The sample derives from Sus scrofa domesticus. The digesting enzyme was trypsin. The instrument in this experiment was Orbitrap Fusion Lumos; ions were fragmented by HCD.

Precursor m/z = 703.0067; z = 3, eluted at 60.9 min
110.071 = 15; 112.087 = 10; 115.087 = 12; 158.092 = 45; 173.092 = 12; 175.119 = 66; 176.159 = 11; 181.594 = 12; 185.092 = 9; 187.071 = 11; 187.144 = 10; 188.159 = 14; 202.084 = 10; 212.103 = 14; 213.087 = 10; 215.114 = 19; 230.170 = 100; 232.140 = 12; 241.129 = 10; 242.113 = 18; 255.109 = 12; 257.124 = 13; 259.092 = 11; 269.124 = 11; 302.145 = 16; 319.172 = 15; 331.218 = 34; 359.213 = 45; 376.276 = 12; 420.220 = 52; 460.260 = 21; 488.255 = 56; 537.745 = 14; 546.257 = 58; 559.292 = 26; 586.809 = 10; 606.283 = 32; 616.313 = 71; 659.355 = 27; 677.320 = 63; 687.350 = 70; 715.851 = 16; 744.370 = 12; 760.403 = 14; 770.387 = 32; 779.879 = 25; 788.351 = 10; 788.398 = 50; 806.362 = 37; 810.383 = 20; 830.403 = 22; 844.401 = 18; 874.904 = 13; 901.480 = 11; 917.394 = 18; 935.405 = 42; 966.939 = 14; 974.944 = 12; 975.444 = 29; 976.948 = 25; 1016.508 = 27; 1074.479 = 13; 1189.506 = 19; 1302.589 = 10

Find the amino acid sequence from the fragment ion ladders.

The precursor at m/z 703.0067 with charge 3+ has a neutral mass of 2105.998 Da.

y ions in order from the C-terminus, measured from water plus a proton (19.018):
y1 175.119: +156.101 = R
y2 232.140: +57.021 = G
y3 319.172: +87.032 = S
y4 420.220: +101.048 = T
y? 606.283: +186.063 = a mass that would fit W, or A + D, or E + G
y? 677.320: +71.037 = A
y? 806.362: +129.042 = E
y? 935.405: +129.043 = E
Gap between the last y ion and the whole peptide (MH+): 1171.60 = unidentified residues

b series from the N-terminal end, starting value H+ (1.007):
b1 359.213: +358.206 = E with the terminal +229.16
b2 488.255: +129.042 = E
b3 559.292: +71.037 = A
b4 616.313: +57.021 = G
b5 687.350: +71.037 = A
b6 788.398: +101.048 = T
b7 901.480: +113.082 = L/I
b8 1016.508: +115.028 = D

From b 1016.508, y 935.405 and the neutral mass: 156.10 = R

Putting the steps together: [TMT6plex]-EEAGATLDREEA[186.063]TSGR. This is not a full sequence. L = Leu or Ile.

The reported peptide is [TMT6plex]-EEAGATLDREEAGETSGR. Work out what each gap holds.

- GE: calculated 186.064, observed 186.063
Peptide mass: 2106.003 Da (calculated).

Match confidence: 99%
Peaks accounted for: 112.087 = immonium R-17, 158.092 = y1-17, 173.092 = int(AT), 175.119 = y1, 187.071 = int(GE), 215.114 = y2-17, 230.170 = intact tag, 232.140 = y2, 259.092 = int(EE), 302.145 = y3-17, 319.172 = y3, 331.218 = a1, 359.213 = b1, 420.220 = y4, 460.260 = a2, 488.255 = b2, 537.745 = y10-17(2+), 546.257 = y10(2+), 559.292 = b3, 586.809 = b9(2+), 606.283 = y6, 616.313 = b4, 659.355 = a5, 677.320 = y7, 687.350 = b5, 715.851 = b11(2+), 760.403 = a6, 770.387 = b6-18, 779.879 = b13(2+), 788.351 = y8-18, 788.398 = b6, 806.362 = y8, 810.383 = y16(2+), 844.401 = b14(2+), 874.904 = y17(2+), 901.480 = b7, 917.394 = y9-18, 935.405 = y9, 1016.508 = b8, 1074.479 = y10-17, 1189.506 = y11-17, 1302.589 = y12-17